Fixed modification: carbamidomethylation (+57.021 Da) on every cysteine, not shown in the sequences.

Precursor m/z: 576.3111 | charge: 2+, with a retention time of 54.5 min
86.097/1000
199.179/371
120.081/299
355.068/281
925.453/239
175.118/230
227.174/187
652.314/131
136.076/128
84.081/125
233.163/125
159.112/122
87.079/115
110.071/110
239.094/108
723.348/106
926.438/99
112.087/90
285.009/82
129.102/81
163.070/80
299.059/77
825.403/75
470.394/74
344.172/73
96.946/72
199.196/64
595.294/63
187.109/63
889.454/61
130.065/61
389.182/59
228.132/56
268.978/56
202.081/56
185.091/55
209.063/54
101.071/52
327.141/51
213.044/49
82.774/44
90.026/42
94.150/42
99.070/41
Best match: LLTTAGAYWR (99%)
Calculated monoisotopic mass: 1150.6135 Da | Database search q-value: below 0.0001 | Organism: Nitrospira moscoviensis
Marked peaks: y1 at 175.118, y4 at 595.294, y5 at 652.314, y6 at 723.348, y8 at 925.453, b2 at 227.174, y2-17 at 344.172, a2 at 199.179, imm L/I at 86.097, imm R-17 at 112.087, imm Y at 136.076

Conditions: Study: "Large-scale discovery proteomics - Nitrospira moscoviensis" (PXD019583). The sample was taken from Nitrospira moscoviensis. Experimental condition: run type: fraction series; strain: M-1; genome: NZ_CP011801.1; material: cells; medium: NOB mineral salts medium with nitrite; setting: membrane bioreactor, steady state; extract: soluble protein fraction, high pH reversed-phase fractionated; fraction: high pH fraction 8. enzyme=trypsin. Instrument: Q Exactive.